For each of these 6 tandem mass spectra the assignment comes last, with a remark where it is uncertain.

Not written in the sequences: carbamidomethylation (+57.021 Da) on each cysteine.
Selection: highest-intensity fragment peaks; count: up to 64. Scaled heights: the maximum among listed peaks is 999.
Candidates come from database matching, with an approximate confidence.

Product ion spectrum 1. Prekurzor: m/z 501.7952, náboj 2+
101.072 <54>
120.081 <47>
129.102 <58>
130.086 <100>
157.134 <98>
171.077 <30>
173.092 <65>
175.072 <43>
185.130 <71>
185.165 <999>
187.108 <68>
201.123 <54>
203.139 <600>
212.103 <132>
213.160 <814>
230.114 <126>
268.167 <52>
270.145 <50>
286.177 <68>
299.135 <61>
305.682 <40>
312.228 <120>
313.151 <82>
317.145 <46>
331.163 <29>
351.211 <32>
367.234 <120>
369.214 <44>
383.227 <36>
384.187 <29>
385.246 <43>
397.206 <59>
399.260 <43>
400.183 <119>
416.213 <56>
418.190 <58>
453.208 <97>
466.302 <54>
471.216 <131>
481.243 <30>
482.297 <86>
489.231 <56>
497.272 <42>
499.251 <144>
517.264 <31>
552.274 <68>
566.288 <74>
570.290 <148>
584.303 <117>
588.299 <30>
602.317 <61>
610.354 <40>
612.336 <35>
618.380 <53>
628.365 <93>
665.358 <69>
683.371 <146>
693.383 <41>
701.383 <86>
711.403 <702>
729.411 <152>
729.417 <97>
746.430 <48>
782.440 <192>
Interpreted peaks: 203.139 y2 +LA, 213.160 b2 +LV, 312.228 b3 +V, 399.260 b4 +S, 628.365 b6 +TQ, 729.411 b7 +T, 185.130 y2-18, 482.297 b5-18, 610.354 b6-18, 711.403 b7-18, 782.440 b8-18, 185.165 a2, 173.092 internal-TA, 187.108 internal-VS, 212.103 internal-TQ-18, 230.114 internal-TQ, 268.167 internal-VVS-18, 286.177 internal-VVS, 299.135 internal-STQ-18, 313.151 internal-TQT-18, 317.145 internal-STQ, 331.163 internal-TQT, 416.213 internal-VSTQ, 418.190 internal-STQT, 101.072 imm. Q
Match: LVVSTQTALA
Confidence in the match: 85%
Calculated mass: 1001.5757 Da | Protein match: Albumin (ALB, P02769) | Taxon: Bos taurus | Residues the ladder does not order: L1-V2, T5-Q6, L9-A10

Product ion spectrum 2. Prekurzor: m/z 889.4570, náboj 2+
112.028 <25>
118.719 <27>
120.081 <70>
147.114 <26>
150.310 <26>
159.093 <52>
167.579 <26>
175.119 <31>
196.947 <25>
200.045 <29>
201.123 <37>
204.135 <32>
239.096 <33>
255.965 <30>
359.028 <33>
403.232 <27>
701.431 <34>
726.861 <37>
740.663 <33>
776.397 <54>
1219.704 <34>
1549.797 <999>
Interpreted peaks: no ion series assigned
Match: unidentified

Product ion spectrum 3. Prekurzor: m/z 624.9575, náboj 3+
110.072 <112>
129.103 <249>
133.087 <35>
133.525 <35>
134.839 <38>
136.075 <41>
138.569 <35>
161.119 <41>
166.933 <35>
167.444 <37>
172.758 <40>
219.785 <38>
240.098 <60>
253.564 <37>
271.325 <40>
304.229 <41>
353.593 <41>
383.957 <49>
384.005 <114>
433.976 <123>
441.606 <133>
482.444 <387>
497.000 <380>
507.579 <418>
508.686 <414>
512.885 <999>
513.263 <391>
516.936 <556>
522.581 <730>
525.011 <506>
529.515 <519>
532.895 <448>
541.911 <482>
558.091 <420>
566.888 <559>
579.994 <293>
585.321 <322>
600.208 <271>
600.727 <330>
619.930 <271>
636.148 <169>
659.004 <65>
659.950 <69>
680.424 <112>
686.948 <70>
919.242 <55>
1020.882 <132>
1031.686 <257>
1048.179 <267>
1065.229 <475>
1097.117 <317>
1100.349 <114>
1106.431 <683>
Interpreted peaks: no ion series assigned
Match: no reliable match

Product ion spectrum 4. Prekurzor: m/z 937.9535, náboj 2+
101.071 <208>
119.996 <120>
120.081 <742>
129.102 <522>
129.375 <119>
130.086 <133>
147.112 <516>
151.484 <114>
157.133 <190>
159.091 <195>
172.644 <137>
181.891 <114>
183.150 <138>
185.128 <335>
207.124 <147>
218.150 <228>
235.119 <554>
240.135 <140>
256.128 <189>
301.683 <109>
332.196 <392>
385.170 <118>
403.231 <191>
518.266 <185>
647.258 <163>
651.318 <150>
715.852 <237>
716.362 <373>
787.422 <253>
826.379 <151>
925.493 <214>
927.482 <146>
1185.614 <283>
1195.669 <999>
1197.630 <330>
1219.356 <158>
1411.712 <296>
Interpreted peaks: 147.112 y1 +K, 218.150 y2 +A, 403.231 y4 +GQ, 518.266 y5 +D, 787.422 y8 +IGV, 715.852 y13^2, 826.379 b7, 129.102 y1-18, 130.086 y1-17, 101.071 imm. Q, 120.081 imm. F
Match: [-17.0265]-QYGLPHFFDIGVDGQAK
Confidence in the match: 75%

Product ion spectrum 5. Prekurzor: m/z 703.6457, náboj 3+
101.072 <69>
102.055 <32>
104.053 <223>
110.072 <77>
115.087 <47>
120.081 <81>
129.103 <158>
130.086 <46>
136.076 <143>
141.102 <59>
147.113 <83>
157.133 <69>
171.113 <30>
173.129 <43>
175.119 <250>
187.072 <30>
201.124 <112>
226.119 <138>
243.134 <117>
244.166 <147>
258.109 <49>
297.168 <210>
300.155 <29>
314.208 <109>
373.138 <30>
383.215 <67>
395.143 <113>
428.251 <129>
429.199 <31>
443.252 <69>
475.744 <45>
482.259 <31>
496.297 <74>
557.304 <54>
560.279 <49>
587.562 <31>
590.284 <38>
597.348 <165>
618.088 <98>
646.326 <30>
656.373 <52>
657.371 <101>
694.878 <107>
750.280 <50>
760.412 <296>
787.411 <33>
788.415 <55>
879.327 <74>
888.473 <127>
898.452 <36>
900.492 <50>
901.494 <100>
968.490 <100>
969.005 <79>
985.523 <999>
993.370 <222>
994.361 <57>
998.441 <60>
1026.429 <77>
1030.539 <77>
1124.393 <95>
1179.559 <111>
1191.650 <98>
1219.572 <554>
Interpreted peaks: no ion series assigned
Match: none found

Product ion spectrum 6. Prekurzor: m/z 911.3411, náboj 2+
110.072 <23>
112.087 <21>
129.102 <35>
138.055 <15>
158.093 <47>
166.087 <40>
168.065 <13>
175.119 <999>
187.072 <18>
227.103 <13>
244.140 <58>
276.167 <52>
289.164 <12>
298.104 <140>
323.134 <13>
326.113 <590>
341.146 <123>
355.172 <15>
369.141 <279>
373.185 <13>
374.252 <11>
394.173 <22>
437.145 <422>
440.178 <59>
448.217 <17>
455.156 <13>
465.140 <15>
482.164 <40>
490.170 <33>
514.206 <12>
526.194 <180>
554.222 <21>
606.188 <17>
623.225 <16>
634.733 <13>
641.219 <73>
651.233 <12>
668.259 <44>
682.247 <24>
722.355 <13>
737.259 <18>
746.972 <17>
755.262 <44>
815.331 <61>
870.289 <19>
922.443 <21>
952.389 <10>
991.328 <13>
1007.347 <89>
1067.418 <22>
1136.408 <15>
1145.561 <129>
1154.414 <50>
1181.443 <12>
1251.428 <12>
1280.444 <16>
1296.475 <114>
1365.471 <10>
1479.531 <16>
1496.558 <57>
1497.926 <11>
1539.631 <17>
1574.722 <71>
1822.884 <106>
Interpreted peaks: no ion series assigned
Match: no confident match

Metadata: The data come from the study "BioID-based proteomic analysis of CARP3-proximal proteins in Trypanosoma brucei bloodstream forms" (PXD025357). The sample comes from Trypanosoma brucei. BioID streptavidin enrichment; short SDS-PAGE single band, reduction, alkylation, in-gel trypsin digest; nanoLC C18 108 min gradient on Q Exactive, positive mode, top-12 data-dependent HCD. The protease used was trypsin. Mass spectrometer: Q Exactive. Where isotope peaks gave a fragment's charge, it was converted to its singly charged m/z.